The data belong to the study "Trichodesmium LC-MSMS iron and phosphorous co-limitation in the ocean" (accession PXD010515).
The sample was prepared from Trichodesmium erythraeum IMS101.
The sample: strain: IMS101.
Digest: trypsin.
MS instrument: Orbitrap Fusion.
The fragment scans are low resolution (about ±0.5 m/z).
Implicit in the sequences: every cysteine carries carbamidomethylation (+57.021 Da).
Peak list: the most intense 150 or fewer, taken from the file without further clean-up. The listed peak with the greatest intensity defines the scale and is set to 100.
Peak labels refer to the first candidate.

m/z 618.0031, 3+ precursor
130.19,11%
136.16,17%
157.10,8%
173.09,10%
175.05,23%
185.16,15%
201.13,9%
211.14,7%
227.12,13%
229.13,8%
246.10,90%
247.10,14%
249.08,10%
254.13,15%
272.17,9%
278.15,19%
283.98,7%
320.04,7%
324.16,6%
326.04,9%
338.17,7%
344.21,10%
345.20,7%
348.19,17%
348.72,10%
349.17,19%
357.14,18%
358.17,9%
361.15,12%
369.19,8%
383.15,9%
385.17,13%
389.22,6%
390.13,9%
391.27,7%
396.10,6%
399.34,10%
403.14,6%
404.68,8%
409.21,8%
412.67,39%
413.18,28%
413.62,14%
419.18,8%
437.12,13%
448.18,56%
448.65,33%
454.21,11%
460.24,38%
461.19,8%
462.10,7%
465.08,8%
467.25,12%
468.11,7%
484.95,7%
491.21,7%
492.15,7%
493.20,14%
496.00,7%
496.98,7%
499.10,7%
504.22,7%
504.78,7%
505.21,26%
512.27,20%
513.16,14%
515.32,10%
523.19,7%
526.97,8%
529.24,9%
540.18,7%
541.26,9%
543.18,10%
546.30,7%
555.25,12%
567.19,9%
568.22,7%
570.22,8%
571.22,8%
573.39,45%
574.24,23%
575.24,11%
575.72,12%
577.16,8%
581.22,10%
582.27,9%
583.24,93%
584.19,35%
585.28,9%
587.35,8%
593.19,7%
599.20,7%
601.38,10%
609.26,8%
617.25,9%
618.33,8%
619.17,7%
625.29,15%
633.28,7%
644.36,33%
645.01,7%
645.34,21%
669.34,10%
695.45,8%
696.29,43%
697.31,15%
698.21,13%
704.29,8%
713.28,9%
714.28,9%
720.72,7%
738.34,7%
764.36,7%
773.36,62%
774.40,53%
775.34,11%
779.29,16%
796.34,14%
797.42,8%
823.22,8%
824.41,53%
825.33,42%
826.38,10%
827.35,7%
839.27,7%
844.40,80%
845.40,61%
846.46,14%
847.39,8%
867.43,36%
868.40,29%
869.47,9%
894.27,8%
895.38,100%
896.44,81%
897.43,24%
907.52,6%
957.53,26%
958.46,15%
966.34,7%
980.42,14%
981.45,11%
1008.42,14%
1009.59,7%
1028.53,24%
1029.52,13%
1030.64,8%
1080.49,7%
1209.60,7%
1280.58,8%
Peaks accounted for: y1-18 (157.10); y1 (175.05); y2-17 (229.13); y2 (246.10); b2 (254.13); b6^2 (348.72); y3 (361.15); b3 (383.15); b7^2 (412.67); b8^2 (448.18); b4 (454.21); y4 (460.24); y4 13C (461.19); b9^2 (504.78); b10^2 (540.18); y5-18 or a5 (555.25); y5 (573.39); y5 13C (574.24); b5 (583.24); b5 13C (584.19); y6 (644.36); b6 (696.29); b6 13C (697.31); y7 (773.36); a7 (796.34); b7 (824.41); y8 (844.40); b8 (895.38); y9 (957.53); y9 13C (958.46); b9 (1008.42); b9 13C (1009.59); y10 (1028.53); y10 13C (1029.52)
Suggested sequence: RPEAEIQALAEALVDAR
Match confidence: near certain, 99%
Elemental formula: C79H134N24O27
Error: +1.3 ppm
Share of listed intensity explained: 42%
Bonds covered: 15 of 16
Protein: Recombination protein RecR (recR, Q115W2)
Observed mass: 1850.987 Da
Stretches of unproven order: R1-P2